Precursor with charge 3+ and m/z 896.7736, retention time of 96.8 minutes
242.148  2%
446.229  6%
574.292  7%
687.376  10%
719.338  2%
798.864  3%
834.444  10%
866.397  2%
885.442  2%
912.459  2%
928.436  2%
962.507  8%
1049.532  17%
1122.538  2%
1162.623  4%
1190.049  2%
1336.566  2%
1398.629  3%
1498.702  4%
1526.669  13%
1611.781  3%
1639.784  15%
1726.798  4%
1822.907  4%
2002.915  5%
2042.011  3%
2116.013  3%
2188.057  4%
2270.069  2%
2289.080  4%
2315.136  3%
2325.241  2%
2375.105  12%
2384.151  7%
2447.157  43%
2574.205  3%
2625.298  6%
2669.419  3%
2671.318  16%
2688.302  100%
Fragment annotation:
ion	m/z
b2	242.15
y4	446.23
y5	574.29
y6	687.38
b7	719.34
y7	834.44
b8	866.40
y8	962.51
y9	1049.53
y10	1162.62
b12	1398.63
a13	1498.70
b13	1526.67
a14	1611.78
b14	1639.78
b15	1726.80
y15	1822.91
y18	2188.06
y19	2289.08
y21	2447.16
precursor	2688.30
Best hit: IQASTM[Oxidation]AFKQM[Oxidation]EQISQFLQAAER 0.99
PTMs: oxidation on M6 and oxidation on M11 | Precursor error: -2.1 ppm | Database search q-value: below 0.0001 | From protein: Transgelin-2 (TAGLN2, P37802) | Protein positions: 80-102 | Taxon: Homo sapiens | Measured neutral mass: 2687.299 Da | Stretches of unproven order: I1-Q2, A3-S4, M6-A7, K9-E12, A20-R23

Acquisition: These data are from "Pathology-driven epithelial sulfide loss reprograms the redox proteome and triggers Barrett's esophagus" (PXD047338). The sample was taken from Homo sapiens. Experimental condition: material: esophageal biopsy. The enzyme used for digestion was trypsin. Mass spectrometer used: timsTOF Pro 2.